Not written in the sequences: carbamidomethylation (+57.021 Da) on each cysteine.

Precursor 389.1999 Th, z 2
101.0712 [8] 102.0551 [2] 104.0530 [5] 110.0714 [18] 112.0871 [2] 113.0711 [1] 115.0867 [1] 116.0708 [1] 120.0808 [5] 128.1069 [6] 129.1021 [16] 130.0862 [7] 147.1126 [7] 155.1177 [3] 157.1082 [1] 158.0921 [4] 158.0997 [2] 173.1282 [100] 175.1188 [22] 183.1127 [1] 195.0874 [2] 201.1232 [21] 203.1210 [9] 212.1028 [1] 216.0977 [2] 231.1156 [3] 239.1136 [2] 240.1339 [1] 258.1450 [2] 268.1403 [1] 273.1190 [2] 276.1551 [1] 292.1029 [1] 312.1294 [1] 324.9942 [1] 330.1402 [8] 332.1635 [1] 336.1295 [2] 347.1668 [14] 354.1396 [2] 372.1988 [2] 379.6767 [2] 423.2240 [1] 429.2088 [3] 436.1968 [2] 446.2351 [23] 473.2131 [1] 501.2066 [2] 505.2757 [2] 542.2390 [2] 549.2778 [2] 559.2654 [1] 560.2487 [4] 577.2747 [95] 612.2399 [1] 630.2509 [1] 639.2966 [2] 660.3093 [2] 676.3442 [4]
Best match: TVMVGDR (99%)
Chemical formula: C31H56N10O11S | Monoisotopic mass: 776.3851 Da | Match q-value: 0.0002 | Protein: Glycerol-3-phosphate phosphatase (PGP, A6NDG6) | Precursor neutral mass: 776.385 Da | Residues whose order the peaks leave open: G5-D6
Labelled peaks:
101.0712 [8](none) 102.0551 [2](none) 104.0530 [5](immonium M) 110.0714 [18](none) 112.0871 [2](immonium R-NH3) 113.0711 [1](none) 115.0867 [1](none) 116.0708 [1](none) 120.0808 [5](none) 128.1069 [6](none) 129.1021 [16](none) 130.0862 [7](none) 147.1126 [7](none) 155.1177 [3](none) 157.1082 [1](y1-H2O+) 158.0921 [4](y1-NH3+) 158.0997 [2](none) 173.1282 [100](a2+) 175.1188 [22](y1+) 183.1127 [1](b2-H2O+) 195.0874 [2](none) 201.1232 [21](b2+) 203.1210 [9](VM-CO internal) 212.1028 [1](none) 216.0977 [2](none) 231.1156 [3](VM internal) 239.1136 [2](none) 240.1339 [1](none) 258.1450 [2](none) 268.1403 [1](none) 273.1190 [2](y2-NH3+) 276.1551 [1](none) 292.1029 [1](none) 312.1294 [1](none) 324.9942 [1](none) 330.1402 [8](y3-NH3+) 332.1635 [1](b3+) 336.1295 [2](none) 347.1668 [14](y3+) 354.1396 [2](none) 372.1988 [2](none) 379.6767 [2](none) 423.2240 [1](none) 429.2088 [3](y4-NH3+) 436.1968 [2](none) 446.2351 [23](y4+) 473.2131 [1](none) 501.2066 [2](none) 505.2757 [2](none) 542.2390 [2](none) 549.2778 [2](none) 559.2654 [1](y5-H2O+) 560.2487 [4](y5-NH3+) 577.2747 [95](y5+) 612.2399 [1](none) 630.2509 [1](none) 639.2966 [2](none) 660.3093 [2](none) 676.3442 [4](y6+)

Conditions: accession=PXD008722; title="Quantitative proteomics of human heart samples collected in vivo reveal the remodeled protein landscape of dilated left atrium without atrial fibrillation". Sample origin: Homo sapiens. The sample: material: right atrium biopsy; clinical group: mitral valve regurgitation; fraction: 1. Cleaved with trypsin. The instrument was Q Exactive, and the fragmentation method was HCD.